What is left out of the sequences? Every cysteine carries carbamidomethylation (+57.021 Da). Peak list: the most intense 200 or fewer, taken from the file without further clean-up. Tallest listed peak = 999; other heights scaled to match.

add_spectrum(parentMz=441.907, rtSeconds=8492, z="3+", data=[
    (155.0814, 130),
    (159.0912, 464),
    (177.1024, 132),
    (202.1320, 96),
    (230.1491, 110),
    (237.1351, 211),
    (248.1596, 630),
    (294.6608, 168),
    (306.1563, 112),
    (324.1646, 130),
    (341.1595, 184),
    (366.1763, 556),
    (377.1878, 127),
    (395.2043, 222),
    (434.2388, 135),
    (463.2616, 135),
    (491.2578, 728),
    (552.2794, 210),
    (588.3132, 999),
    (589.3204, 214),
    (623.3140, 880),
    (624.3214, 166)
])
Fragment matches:
248.1596 y2 +TK
434.2388 y3 +W
491.2578 y4 +G
588.3132 y5 +P
294.6608 y5(2+)
395.2043 b4
623.3140 b6 +ID
377.1878 b4-H2O
230.1491 a3
155.0814 int PG
237.1351 int VH
306.1563 int SVH-H2O
324.1646 int SVH
341.1595 int PGW
366.1763 int HID
159.0912 W immonium
589.3204 y5+i
624.3214 b6+i
Match: ASVHIDLPGWTK
Confidence: firm, 99%
Runners-up: none close
Molecular formula: C61H94N16O17; Calculated mass: 1322.6983 Da; Share of listed intensity explained: 91%; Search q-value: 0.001; Order taken from the database: A1-H4, I5-D6, T11-K12

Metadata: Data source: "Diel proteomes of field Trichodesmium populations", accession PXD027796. Recorded for this sample: organism: Trichodesmium; material: colonies of mixed morphology; setting: open ocean surface, subtropical Atlantic; extract: SDS protein extract, tryptic digest. Proteins were cut into peptides with trypsin. For these measurements the instrument was Q Exactive HF.